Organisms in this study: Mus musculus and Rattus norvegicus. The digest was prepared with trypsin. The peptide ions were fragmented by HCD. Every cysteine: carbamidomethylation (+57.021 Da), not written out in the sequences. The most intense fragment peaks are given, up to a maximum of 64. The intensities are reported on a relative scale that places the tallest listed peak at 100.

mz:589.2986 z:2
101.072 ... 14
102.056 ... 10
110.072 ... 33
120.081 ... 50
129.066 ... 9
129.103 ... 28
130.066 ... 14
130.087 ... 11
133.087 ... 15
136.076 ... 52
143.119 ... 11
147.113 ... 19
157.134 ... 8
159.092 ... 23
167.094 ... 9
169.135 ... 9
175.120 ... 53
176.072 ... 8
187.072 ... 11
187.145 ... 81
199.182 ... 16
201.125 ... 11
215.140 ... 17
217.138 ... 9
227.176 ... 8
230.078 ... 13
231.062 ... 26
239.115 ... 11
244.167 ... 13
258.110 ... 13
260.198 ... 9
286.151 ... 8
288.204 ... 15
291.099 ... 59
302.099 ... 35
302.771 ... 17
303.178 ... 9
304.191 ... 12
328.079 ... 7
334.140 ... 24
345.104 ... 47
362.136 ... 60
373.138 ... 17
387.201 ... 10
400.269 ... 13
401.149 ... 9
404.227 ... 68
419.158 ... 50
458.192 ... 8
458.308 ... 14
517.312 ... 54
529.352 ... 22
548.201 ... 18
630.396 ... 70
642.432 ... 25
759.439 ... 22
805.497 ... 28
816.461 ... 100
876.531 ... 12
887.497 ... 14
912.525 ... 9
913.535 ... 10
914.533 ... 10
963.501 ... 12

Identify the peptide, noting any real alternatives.
#1 [+27.9949]-FDAGELITQR (90%)

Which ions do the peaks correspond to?
| m/z | ion |
|---|---|
| 175.120 | y1 |
| 303.178 | y2 |
| 404.227 | y3 |
| 517.312 | y4 |
| 630.396 | y5 |
| 759.439 | y6 |
| 816.461 | y7 |
| 887.497 | y8 |
| 176.072 | b1 |
| 291.099 | b2 |
| 362.136 | b3 |
| 419.158 | b4 |
| 548.201 | b5 |
| 286.151 | y2-NH3 |
| 387.201 | y3-NH3 |
| 401.149 | b4-H2O |
| 334.140 | a3 |
| 129.066 | int(AG) |
| 187.072 | int(DA) |
| 187.145 | int(IT-CO) |
| 199.182 | int(LI-CO) |
| 215.140 | int(IT) |
| 227.176 | int(LI) |
| 258.110 | int(AGE) |
| 373.138 | int(DAGE) |
| 101.072 | immonium Q |
| 102.056 | immonium E |
| 120.081 | immonium F |

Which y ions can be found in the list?
y1, y2, y3, y4, y5, y6, y7 and y8.

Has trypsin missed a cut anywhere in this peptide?
It has none.